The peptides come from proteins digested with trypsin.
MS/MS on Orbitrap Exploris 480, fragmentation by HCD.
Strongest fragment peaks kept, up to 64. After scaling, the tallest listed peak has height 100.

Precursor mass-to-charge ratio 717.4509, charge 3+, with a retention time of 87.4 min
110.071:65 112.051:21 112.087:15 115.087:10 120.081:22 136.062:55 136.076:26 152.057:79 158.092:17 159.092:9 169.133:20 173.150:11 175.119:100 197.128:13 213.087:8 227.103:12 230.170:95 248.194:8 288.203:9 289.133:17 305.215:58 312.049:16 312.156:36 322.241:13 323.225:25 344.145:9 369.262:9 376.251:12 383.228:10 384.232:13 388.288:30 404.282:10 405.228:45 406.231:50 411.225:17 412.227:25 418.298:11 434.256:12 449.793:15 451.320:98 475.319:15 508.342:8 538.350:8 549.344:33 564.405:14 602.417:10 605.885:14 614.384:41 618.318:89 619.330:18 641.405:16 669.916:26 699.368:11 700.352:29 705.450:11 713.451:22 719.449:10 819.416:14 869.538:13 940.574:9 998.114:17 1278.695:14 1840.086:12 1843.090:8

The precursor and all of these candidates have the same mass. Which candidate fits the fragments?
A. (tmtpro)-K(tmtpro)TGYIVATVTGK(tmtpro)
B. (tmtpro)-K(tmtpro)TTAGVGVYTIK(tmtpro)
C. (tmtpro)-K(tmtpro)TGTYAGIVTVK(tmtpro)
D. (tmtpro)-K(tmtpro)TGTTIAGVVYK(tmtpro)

D fits best. The b and y ion matches total 3 for A, 3 for B, 2 for C and 11 for D.

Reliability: 0.99
Assigned peaks:
- y1, 451.320
- y2, 614.384
- y3, 713.451
- y5, 869.538
- y6, 940.574
- b1^2, 369.262
- b5^2, 549.344
- b6^2, 605.885
- b7^2, 641.405
- b8^2, 669.916
- b9^2, 719.449
- immonium Y, 136.076
- intact tag, 305.215